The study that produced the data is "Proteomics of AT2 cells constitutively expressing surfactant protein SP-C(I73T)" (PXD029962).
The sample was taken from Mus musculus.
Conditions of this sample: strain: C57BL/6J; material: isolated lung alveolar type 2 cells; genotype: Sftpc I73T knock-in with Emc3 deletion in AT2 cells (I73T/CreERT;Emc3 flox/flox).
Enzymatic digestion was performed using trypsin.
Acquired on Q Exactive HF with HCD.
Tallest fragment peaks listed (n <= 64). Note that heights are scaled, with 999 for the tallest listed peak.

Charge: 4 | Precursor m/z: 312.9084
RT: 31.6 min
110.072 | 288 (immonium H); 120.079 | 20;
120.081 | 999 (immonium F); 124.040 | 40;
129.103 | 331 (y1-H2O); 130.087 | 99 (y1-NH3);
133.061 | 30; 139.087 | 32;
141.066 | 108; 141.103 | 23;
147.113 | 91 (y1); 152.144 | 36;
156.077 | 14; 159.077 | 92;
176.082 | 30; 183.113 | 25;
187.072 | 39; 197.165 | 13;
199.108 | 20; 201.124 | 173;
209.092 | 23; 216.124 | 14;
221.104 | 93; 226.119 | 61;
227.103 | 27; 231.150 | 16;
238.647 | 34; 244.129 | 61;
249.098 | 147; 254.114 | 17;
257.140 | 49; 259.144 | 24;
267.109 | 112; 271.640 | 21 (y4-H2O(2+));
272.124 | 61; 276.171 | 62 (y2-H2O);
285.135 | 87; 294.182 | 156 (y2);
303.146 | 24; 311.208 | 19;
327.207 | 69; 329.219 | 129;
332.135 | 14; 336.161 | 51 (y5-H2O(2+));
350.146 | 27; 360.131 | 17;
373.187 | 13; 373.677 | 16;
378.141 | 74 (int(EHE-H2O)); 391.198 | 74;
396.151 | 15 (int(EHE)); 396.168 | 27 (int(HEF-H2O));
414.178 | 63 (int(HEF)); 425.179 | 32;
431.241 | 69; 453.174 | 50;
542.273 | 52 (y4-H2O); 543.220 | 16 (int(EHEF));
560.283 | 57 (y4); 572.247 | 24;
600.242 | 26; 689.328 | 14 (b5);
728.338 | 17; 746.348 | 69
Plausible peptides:
1. KM[Oxidation]QREHEFK - 85%
2. other - 15%
PTMs: oxidation on M2
Formula: C53H85N17O16S
Calculated mass: 1247.6081 Da
Taxon: Mus musculus
Residues whose order the peaks leave open: K1-E5, H6-E7